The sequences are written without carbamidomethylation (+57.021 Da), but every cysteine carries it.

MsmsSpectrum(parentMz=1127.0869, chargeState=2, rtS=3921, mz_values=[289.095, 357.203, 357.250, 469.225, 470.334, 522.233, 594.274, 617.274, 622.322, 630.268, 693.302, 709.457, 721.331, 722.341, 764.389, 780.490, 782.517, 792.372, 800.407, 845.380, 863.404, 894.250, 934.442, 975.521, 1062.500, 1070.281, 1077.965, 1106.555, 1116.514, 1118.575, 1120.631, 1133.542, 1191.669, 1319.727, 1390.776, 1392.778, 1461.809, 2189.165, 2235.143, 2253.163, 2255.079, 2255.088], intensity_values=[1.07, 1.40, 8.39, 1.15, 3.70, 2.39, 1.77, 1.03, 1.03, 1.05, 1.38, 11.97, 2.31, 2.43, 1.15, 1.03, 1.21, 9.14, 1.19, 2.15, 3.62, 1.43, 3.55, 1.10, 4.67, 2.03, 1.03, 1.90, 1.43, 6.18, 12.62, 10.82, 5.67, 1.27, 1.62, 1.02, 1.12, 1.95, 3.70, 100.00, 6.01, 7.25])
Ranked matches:
1. VAFGM(ox)AQAAAQAPDQAPAAIPLK: 99%
Chemical formula: C100H161N27O30S | Calculated mass: 2252.1623 Da | Precursor error: -1.4 ppm | Matched intensity: 81% | Cleavages seen: 11 of 22 | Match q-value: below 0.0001 | Stretches of unproven order: V1-M5, A6-Q7, P13-Q15, P17-A19, P21-K23
Interpreted peaks:
* 357.25 = y3
* 470.33 = y4
* 522.23 = b5
* 709.46 = y7
* 721.33 = b7
* 780.49 = y8
* 792.37 = b8
* 863.40 = b9
* 934.44 = b10
* 1062.50 = b11
* 1116.51 = b12-NH3
* 1118.58 = parent-NH3++
* 1120.63 = y11
* 1133.54 = b12
* 1191.67 = y12
* 1319.73 = y13
* 1390.78 = y14
* 1461.81 = y15
* 2253.16 = parent

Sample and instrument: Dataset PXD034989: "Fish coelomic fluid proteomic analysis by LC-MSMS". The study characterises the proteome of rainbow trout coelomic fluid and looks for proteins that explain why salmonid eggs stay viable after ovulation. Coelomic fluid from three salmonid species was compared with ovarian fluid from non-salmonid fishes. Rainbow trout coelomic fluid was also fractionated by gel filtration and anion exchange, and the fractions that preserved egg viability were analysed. Peptides were generated by digestion with trypsin. MS instrument: timsTOF Pro.